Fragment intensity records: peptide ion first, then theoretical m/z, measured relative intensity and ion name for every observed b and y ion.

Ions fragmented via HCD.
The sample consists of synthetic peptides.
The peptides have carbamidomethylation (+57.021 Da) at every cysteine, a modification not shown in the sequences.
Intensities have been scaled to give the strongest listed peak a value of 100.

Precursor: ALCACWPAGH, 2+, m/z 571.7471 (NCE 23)
156.077 (I=3) y1
185.128 (I=11) b2
345.159 (I=26) b3
381.188 (I=43) y4
416.196 (I=15) b4
479.687 (I=100) y8 2+
536.229 (I=9) y9 2+
567.267 (I=16) y5
576.227 (I=8) b5
727.298 (I=30) y6
798.335 (I=45) y7
958.366 (I=46) y8

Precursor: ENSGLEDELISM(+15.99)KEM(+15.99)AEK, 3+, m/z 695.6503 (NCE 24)
147.113 (I=3) y1
244.093 (I=8) b2
331.125 (I=1) b3
449.704 (I=1) y7 2+
493.220 (I=15) y8 2+
549.762 (I=5) y9 2+
606.304 (I=5) y10 2+
623.271 (I=1) y5
670.825 (I=9) y11 2+
728.339 (I=36) y12 2+
792.860 (I=100) y13 2+
849.402 (I=26) y14 2+
877.913 (I=34) y15 2+
921.429 (I=40) y16 2+
969.919 (I=1) b17 2+
978.450 (I=2) y17 2+
985.433 (I=4) y8
1098.517 (I=1) y9

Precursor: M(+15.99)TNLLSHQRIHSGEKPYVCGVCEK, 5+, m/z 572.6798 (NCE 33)
147.113 (I=30) y1
249.090 (I=11) b2
268.131 (I=4) y4 2+
276.155 (I=11) y2
363.133 (I=4) b3
376.657 (I=20) y6 2+
436.186 (I=45) y3
476.217 (I=6) b4
497.921 (I=9) b13 3+
535.254 (I=14) y4
556.249 (I=31) y9 2+
592.276 (I=69) y5
620.297 (I=12) y10 2+
676.333 (I=8) b6
683.000 (I=26) y17 3+
713.329 (I=10) y12 2+
728.686 (I=20) y18 3+
746.378 (I=9) b13 2+
752.307 (I=100) y6
756.845 (I=20) y13 2+
757.697 (I=67) y19 3+
795.391 (I=45) y20 3+
825.374 (I=9) y14 2+
851.375 (I=29) y7
1014.438 (I=11) y8
1111.491 (I=31) y9

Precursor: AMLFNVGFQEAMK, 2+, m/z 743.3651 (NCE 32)
147.113 (I=10) y1
203.085 (I=71) b2
278.153 (I=8) y2
316.169 (I=34) b3
349.190 (I=15) y3
463.237 (I=2) b4
478.233 (I=14) y4
512.250 (I=2) y9 2+
577.280 (I=3) b5
606.292 (I=12) y5
676.349 (I=5) b6
753.360 (I=16) y6
810.381 (I=100) y7
909.450 (I=29) y8
1023.493 (I=53) y9
1170.561 (I=42) y10
1283.645 (I=12) y11

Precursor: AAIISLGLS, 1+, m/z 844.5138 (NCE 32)
143.081 (I=4) b2
219.134 (I=7) y2
256.166 (I=100) b3
276.155 (I=8) y3
369.250 (I=21) b4
389.239 (I=8) y4
456.282 (I=33) b5
476.271 (I=8) y5
569.366 (I=5) b6
589.356 (I=4) y6
626.387 (I=28) b7
739.471 (I=3) b8

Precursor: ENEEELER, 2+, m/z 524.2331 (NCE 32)
175.119 (I=36) y1
244.093 (I=15) b2
273.648 (I=1) y4 2+
304.162 (I=54) y2
373.135 (I=4) b3
402.690 (I=1) y6 2+
417.246 (I=76) y3
459.712 (I=1) y7 2+
502.178 (I=1) b4
546.288 (I=100) y4
631.221 (I=1) b5
675.331 (I=73) y5
804.373 (I=56) y6
918.416 (I=6) y7

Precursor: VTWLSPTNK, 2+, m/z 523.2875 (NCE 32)
147.113 (I=3) y1
201.123 (I=42) b2
261.156 (I=11) y2
362.203 (I=6) y3
387.203 (I=10) b3
423.229 (I=9) y7 2+
459.256 (I=57) y4
473.753 (I=3) y8 2+
500.287 (I=1) b4
546.288 (I=100) y5
659.372 (I=70) y6
845.452 (I=72) y7
946.499 (I=19) y8

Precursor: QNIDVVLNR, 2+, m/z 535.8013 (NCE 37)
175.119 (I=42) y1
243.109 (I=17) b2
289.162 (I=16) y2
356.193 (I=3) b3
402.246 (I=36) y3
471.772 (I=2) y8 2+
501.314 (I=64) y4
600.383 (I=69) y5
715.410 (I=100) y6
828.494 (I=47) y7
942.537 (I=12) y8

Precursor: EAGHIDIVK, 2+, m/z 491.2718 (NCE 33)
147.113 (I=100) y1
201.087 (I=7) b2
246.181 (I=35) y2
258.108 (I=1) b3
312.143 (I=1) b6 2+
359.265 (I=19) y3
362.721 (I=30) y6 2+
391.232 (I=36) y7 2+
395.167 (I=22) b4
426.751 (I=25) y8 2+
474.292 (I=25) y4
508.251 (I=11) b5
587.376 (I=39) y5
623.278 (I=47) b6
724.435 (I=9) y6
736.362 (I=39) b7
781.457 (I=26) y7
835.431 (I=6) b8
852.494 (I=5) y8

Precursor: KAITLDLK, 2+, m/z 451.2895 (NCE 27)
147.113 (I=62) y1
200.139 (I=30) b2
260.197 (I=76) y2
313.223 (I=13) b3
351.723 (I=3) y6 2+
375.224 (I=17) y3
488.308 (I=12) y4
527.355 (I=5) b5
589.356 (I=38) y5
642.382 (I=72) b6
702.440 (I=72) y6
755.466 (I=21) b7
773.477 (I=100) y7

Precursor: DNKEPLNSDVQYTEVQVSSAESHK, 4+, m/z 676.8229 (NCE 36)
147.113 (I=75) y1
230.077 (I=15) b2
284.172 (I=19) y2
286.145 (I=12) y5 2+
292.637 (I=6) b5 2+
358.172 (I=15) b3
371.204 (I=22) y3
373.177 (I=7) y7 2+
406.201 (I=7) b7 2+
449.717 (I=5) b8 2+
486.741 (I=4) y9 2+
487.215 (I=47) b4
500.246 (I=16) y4
507.230 (I=7) b9 2+
536.275 (I=18) y10 2+
571.283 (I=14) y5
584.267 (I=18) b5
651.320 (I=16) y12 2+
658.315 (I=28) y6
697.352 (I=27) b6
732.852 (I=11) y13 2+
745.348 (I=100) y7
811.394 (I=7) b7
844.416 (I=55) y8
846.415 (I=10) y15 2+
972.474 (I=36) y9
1013.453 (I=22) b9
1071.543 (I=20) y10
1200.585 (I=7) y11

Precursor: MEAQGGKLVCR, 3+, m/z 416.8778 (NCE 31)
175.119 (I=18) y1
261.090 (I=20) b2
332.127 (I=2) b3
335.150 (I=20) y2
366.713 (I=5) y6 2+
395.224 (I=22) y7 2+
434.218 (I=51) y3
459.253 (I=18) y8 2+
494.771 (I=51) y9 2+
547.302 (I=65) y4
559.293 (I=35) y10 2+
675.397 (I=13) y5
732.419 (I=19) y6
789.440 (I=100) y7
917.499 (I=10) y8

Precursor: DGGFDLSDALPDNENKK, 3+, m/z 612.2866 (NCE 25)
147.113 (I=22) y1
173.056 (I=35) b2
230.077 (I=41) b3
377.146 (I=21) b4
422.712 (I=14) y7 2+
479.254 (I=10) y8 2+
492.173 (I=29) b5
605.257 (I=8) b6
615.802 (I=42) y11 2+
672.344 (I=40) y12 2+
729.857 (I=100) y13 2+
803.391 (I=40) y14 2+
807.316 (I=37) b8
831.902 (I=39) y15 2+
844.416 (I=42) y7
878.353 (I=66) b9

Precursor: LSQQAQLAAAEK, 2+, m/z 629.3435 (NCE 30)
147.113 (I=56) y1
201.123 (I=51) b2
276.155 (I=22) y2
347.193 (I=29) y3
418.230 (I=39) y4
457.241 (I=21) b4
489.267 (I=52) y5
529.285 (I=26) y10 2+
602.351 (I=54) y6
730.409 (I=42) y7
801.446 (I=99) y8
929.505 (I=100) y9
1144.596 (I=15) y11